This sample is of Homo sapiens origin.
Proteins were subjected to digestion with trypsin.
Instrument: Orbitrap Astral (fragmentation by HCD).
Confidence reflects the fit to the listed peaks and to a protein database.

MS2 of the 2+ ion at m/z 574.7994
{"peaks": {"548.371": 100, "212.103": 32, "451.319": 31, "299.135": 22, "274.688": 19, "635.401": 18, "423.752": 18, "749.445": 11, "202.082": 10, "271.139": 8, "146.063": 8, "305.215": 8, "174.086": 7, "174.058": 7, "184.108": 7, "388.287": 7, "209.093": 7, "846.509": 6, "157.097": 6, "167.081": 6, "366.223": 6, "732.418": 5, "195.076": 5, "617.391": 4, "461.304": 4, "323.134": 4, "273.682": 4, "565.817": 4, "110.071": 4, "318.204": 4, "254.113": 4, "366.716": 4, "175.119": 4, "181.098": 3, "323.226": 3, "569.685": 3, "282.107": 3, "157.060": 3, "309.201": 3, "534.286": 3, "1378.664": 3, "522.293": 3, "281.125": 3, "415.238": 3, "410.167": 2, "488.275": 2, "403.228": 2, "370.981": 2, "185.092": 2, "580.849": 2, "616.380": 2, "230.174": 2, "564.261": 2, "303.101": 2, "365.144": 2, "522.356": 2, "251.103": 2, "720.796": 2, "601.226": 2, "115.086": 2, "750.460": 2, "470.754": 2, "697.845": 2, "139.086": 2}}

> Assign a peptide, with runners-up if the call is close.
[+42.0106]-MEPNSPK[+304.2071]
How sure: secure, 99%

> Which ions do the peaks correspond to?
146.063 → a1
157.097 → int(SP-CO)
167.081 → int(SP-H2O)
174.058 → b1
174.086 → int(NS-CO)
184.108 → int(PN-CO)
185.092 → int(SP)
202.082 → int(NS)
212.103 → int(PN)
281.125 → int(PNS-H2O)
299.135 → int(PNS)
303.101 → b2
305.215 → intact tag
366.223 → y4-H2O++
366.716 → y4-NH3++
415.238 → y5-NH3++
423.752 → y5++
451.319 → y1
488.275 → y6++
548.371 → y2
601.226 → b5
617.391 → y3-H2O
635.401 → y3
732.418 → y4-NH3
749.445 → y4

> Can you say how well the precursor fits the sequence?
We calculate m/z 574.8007, so the error is -2.2 ppm.

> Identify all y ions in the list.
y1, y2, y3, y4, y5 and y6.